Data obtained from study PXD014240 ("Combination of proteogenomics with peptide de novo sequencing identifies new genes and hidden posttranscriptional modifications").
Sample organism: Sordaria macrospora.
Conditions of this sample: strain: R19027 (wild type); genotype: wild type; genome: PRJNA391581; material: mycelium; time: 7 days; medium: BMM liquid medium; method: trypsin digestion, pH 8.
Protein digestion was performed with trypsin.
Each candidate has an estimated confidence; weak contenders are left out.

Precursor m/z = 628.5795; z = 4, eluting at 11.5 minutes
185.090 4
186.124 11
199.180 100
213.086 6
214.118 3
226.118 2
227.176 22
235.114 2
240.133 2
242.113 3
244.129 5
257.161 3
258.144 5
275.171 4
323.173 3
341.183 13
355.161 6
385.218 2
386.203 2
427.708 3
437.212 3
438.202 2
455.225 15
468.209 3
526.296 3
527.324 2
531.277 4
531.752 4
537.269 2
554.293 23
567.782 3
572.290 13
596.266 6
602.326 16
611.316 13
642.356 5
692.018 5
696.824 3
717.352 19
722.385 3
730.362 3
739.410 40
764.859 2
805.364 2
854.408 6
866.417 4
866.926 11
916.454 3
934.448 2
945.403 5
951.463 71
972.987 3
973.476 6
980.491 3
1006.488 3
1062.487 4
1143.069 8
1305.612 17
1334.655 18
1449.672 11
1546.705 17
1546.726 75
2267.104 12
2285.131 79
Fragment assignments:
| m/z | ion |
|---|---|
| 185.090 | internal SP |
| 186.124 | internal GK |
| 199.180 | a2 |
| 213.086 | internal PD |
| 214.118 | internal NV |
| 226.118 | internal QP |
| 227.176 | b2 |
| 242.113 | internal PGS |
| 244.129 | internal DK |
| 257.161 | y2-H2O |
| 258.144 | y2-NH3 |
| 275.171 | y2 |
| 341.183 | internal PDK |
| 355.161 | internal PEQ |
| 385.218 | y3-H2O |
| 386.203 | y3-NH3 |
| 427.708 | y7++ |
| 455.225 | internal PDKN |
| 468.209 | internal PGSPE |
| 531.752 | y9-NH3++ |
| 554.293 | internal PDKNV |
| 596.266 | y10-NH3++ |
| 602.326 | y5 |
| 611.316 | internal PDKNVG |
| 696.824 | y12++ |
| 717.352 | y6 |
| 764.859 | y14-H2O++ |
| 854.408 | y7 |
| 866.417 | y16++ |
| 934.448 | y8-NH3 |
| 951.463 | y8 |
| 972.987 | y18++ |
| 1062.487 | y9-NH3 |
| 1143.069 | y21++ |
| 1305.612 | y11 |
| 1449.672 | y13 |
| 1546.726 | y14 |
| 2267.104 | y21-H2O |
| 2285.131 | y21 |
Peptide: IIPDKNVGKPGSPEQPHDAQQQK
Est. probability: 99%
Chemical formula: C108H175N33O36
Error: +0.5 ppm
Share of listed intensity explained: 78%